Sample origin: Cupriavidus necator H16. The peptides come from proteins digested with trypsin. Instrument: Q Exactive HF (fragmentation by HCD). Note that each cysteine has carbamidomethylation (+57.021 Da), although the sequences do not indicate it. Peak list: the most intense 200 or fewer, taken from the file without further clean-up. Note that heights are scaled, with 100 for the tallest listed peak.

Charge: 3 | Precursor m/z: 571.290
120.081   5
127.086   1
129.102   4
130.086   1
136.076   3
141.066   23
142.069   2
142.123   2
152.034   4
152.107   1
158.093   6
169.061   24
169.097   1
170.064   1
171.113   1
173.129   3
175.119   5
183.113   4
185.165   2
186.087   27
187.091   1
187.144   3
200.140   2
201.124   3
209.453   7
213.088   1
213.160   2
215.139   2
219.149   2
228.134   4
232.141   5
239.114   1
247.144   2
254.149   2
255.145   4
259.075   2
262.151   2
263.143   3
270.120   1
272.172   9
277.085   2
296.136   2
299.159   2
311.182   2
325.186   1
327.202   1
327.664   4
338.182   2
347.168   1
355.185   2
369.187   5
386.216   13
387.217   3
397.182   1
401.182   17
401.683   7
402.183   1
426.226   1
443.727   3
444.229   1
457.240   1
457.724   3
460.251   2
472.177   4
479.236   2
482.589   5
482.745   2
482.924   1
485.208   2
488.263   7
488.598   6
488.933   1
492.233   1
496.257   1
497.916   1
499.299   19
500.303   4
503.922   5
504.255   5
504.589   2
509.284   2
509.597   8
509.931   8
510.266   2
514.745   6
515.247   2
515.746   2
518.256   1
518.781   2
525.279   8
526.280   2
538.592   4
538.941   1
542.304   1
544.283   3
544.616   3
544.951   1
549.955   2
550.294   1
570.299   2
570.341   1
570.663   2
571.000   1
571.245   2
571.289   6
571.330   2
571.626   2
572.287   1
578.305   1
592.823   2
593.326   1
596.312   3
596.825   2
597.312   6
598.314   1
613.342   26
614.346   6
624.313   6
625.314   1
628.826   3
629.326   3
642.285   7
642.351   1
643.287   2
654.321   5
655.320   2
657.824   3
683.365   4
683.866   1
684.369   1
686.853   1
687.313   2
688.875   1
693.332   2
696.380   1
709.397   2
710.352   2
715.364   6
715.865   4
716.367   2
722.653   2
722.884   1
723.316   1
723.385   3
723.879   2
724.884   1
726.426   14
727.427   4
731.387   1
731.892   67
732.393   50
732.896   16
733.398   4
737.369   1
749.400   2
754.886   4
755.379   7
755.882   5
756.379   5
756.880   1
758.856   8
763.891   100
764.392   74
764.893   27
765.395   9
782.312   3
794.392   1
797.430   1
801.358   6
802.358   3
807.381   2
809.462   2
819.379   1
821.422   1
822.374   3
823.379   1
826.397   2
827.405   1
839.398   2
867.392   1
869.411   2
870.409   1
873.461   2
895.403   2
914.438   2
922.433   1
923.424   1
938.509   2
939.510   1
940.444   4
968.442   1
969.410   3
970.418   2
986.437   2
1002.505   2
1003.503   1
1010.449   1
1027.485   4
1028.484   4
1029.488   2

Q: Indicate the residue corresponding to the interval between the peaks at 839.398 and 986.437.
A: The match is methionine (M) with oxidation: gap 147.039, residue mass 147.035.

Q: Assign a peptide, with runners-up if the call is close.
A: ANPGRVDEM(ox)LNINPR
Confidence: 99%

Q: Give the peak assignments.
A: 175.12 [y(1)+], 272.17 [y(2)+], 386.22 [y(3)+], 499.30 [y(4)+], 613.34 [y(5)+], 726.43 [y(6)+], 873.46 [y(7)+], 1002.51 [y(8)+], 686.85 [y(11)++], 715.36 [y(12)++], 763.89 [y(13)++], 509.60 [y(13)+++], 186.09 [b(2)+], 710.35 [b(7)+], 839.40 [b(8)+], 986.44 [b(9)+], 369.19 [y(3)-NH3+], 596.31 [y(5)-NH3+], 709.40 [y(6)-NH3+], 809.46 [y(7)-CH4SO+], 938.51 [y(8)-CH4SO+], 683.37 [y(12)-CH4SO++], 731.89 [y(13)-CH4SO++], 754.89 [y(13)-H2O++], 755.38 [y(13)-NH3++], 169.06 [b(2)-NH3+], 479.24 [b(5)-NH3+], 578.31 [b(6)-NH3+], 693.33 [b(7)-NH3+], 347.17 [b(7)-NH3++], 822.37 [b(8)-NH3+], 922.43 [b(9)-CH4SO+], 969.41 [b(9)-NH3+], 485.21 [b(9)-NH3++], 158.09 [a(2)+], 255.15 [a(3)+], 549.96 [parent-CH4SO+++], 571.29 [parent+++], 200.14 [internal LN-CO], 228.13 [internal LN], 259.08 [internal EM(ox)-H2O], 277.09 [internal EM(ox)], 311.18 [internal PGR], 325.19 [internal INP], 525.28 [internal PGRVD], 654.32 [internal PGRVDE], 170.06 [b(2)-NH3+ iso1], 187.09 [b(2)+ iso1], 387.22 [y(3)+ iso1], 500.30 [y(4)+ iso1], 509.93 [y(13)+++ iso1], 510.27 [y(13)+++ iso2], 526.28 [internal PGRVD iso1], 550.29 [parent-CH4SO+++ iso1], 571.63 [parent+++ iso1], 614.35 [y(5)+ iso1], 655.32 [internal PGRVDE iso1], 683.87 [y(12)-CH4SO++ iso1], 684.37 [y(12)-CH4SO++ iso2], 715.87 [y(12)++ iso1], 716.37 [y(12)++ iso2], 727.43 [y(6)+ iso1], 732.39 [y(13)-CH4SO++ iso1], 732.90 [y(13)-CH4SO++ iso2], 733.40 [y(13)-CH4SO++ iso3], 755.88 [y(13)-NH3++ iso1], 756.38 [y(13)-NH3++ iso2], 756.88 [y(13)-NH3++ iso3], 764.39 [y(13)++ iso1], 764.89 [y(13)++ iso2], 765.40 [y(13)++ iso3], 823.38 [b(8)-NH3+ iso1], 939.51 [y(8)-CH4SO+ iso1], 970.42 [b(9)-NH3+ iso1], 1003.50 [y(8)+ iso1]